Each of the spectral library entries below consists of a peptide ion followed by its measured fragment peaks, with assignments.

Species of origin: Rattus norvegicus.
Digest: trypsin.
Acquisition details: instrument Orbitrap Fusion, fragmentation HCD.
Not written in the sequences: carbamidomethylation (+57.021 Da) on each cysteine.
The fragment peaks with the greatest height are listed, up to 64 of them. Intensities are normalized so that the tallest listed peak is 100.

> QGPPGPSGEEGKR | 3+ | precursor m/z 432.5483
110.072 8
127.087 16 internal GP-CO
129.102 12
136.076 7
141.067 6
152.109 5 y2(2+)
153.760 5
155.082 15 internal GP
158.093 8 a2
159.077 7 internal GE-CO
165.102 11
168.078 9 b2-H2O
169.060 11 b2-NH3
169.096 7
171.075 9
175.119 19 y1
186.088 8 b2
187.072 6 internal GE
226.121 6
228.431 8
232.014 5
236.136 7 y4-H2O(2+)
242.085 6
266.115 14 b3-NH3
266.629 7
268.129 12
299.785 5
319.344 5
333.155 10
338.175 7 y6(2+)
339.166 5 internal PGPS
360.235 18 y3
364.851 6
370.857 32 y11(3+)
420.537 8
422.219 54
426.547 18 p-H2O(3+)
435.197 43
450.730 54
453.210 13
489.277 22 y4
507.253 100 y10(2+)
555.779 42 y11(2+)
578.291 7
584.298 6 y12(2+)
618.318 6 y5
619.316 7
675.342 62 y6
746.377 41
843.430 15
900.450 10
1013.493 17 y10
P(correct): 99%

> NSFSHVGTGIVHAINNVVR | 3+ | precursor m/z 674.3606
110.071 78 imm. H
120.081 35 imm. F
127.088 8
160.463 7
173.129 12
173.216 8
174.087 14 a2
175.119 19 y1
201.123 14
202.082 21 b2
209.103 10 internal HA
228.437 12
237.135 12 internal HV
304.647 7
331.140 9 b3-H2O
349.154 10 b3
417.184 9
437.723 8
461.765 66 y8(2+)
466.232 8
511.297 10 y9(2+)
514.754 20
529.305 11
529.639 22
543.764 8
545.244 8 a5
555.238 9 b5-H2O
558.312 9 y16(3+)
573.240 16 b5
601.341 29 y5
604.809 9
607.669 16
610.296 11 b12-NH3(2+)
618.811 27 b12(2+)
624.335 9
630.338 10
636.346 17 y18(3+)
636.690 18
644.320 12
646.340 12
654.322 20 b13(2+)
656.356 14
663.015 16
668.350 9 p-H2O(3+)
668.689 41 p-NH3(3+)
672.312 24 b6
714.425 49 y6
724.917 35 y14(2+)
785.462 100 y7
793.447 34 y15(2+)
836.959 51 y16(2+)
874.427 9
887.401 24 b9
910.996 14
911.477 14
922.521 56 y8
931.449 11
1000.485 36 b10
1001.469 9
1021.577 20 y9
1099.557 42 b11
1349.775 11 y13
1511.103 8
P(correct): 99%

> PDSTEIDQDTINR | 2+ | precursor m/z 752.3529
131.081 3
155.081 5
159.091 4
171.076 4
173.092 4
175.119 10 y1
183.076 4
185.092 24 a2
212.103 3
213.087 47 b2
231.097 3 internal TE
234.145 5
272.131 3
282.108 5 b3-H2O
289.161 12 y2
300.119 34 b3
318.128 4 internal STE
341.145 4
355.162 3
365.144 5
383.155 16 b4-H2O
401.165 10 b4
402.245 5 y3
494.188 7
502.215 8 a5
503.293 25 y4
509.208 5
512.198 17 b5-H2O
530.206 34 b5
615.304 6
618.320 18 y5
625.277 6 b6-H2O
643.295 13 b6
697.280 5
719.833 3
729.352 8 y6-NH3
730.343 3
734.341 11
740.303 3 b7-H2O
743.345 21 p-H2O(2+)
743.842 22 p-NH3(2+)
746.378 42 y6
758.318 10 b7
812.309 11
844.375 4 y7-NH3
861.405 100 y7
895.342 4
943.351 5
959.347 7
960.339 3
974.490 69 y8
976.480 5
1001.414 5 b9
1012.446 3
1085.509 4
1086.509 4 y9-NH3
1103.532 45 y9
1145.422 6
1204.580 27 y10
1237.544 4
1273.597 4 y11-H2O
1291.609 44 y11
1389.607 3 y12-NH3
1406.643 36 y12
P(correct): 99%

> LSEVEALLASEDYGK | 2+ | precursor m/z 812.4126
110.071 14
120.081 20
127.087 7
129.103 12 y1-H2O
136.076 29 imm. Y
143.118 11
147.113 11 y1
155.082 10
171.077 8
173.129 9 a2
175.120 9
183.113 26 b2-H2O
199.072 10 internal SE-H2O
201.124 29 b2
204.135 17 y2
211.144 8
217.082 13 internal SE
226.119 11
228.134 9
228.438 7
229.118 16 internal EV
300.158 7 internal VEA
312.156 59 b3-H2O
316.151 19 internal SEV
330.166 38 b3
367.197 26 y3
401.184 9
401.246 9
429.235 9 b4
445.194 8 internal SEVE
460.751 7
482.227 14 y4
484.733 8
497.285 9
498.218 10
498.301 7
513.275 8
516.231 15
524.267 7
543.261 7
554.303 12
570.297 9
611.276 27
629.316 31 b6
643.323 8
697.371 7
698.298 62 y6
706.434 13
742.396 15 b7
769.335 92 y7
807.444 8
882.419 100 y8
920.464 7
968.475 12
995.504 75 y9
1046.523 10
1066.539 77 y10
1090.544 12
1154.568 8
1177.574 12 y11-H2O
1195.587 89 y11
1294.644 33 y12
1423.689 12 y13
1510.724 10 y14
P(correct): 99%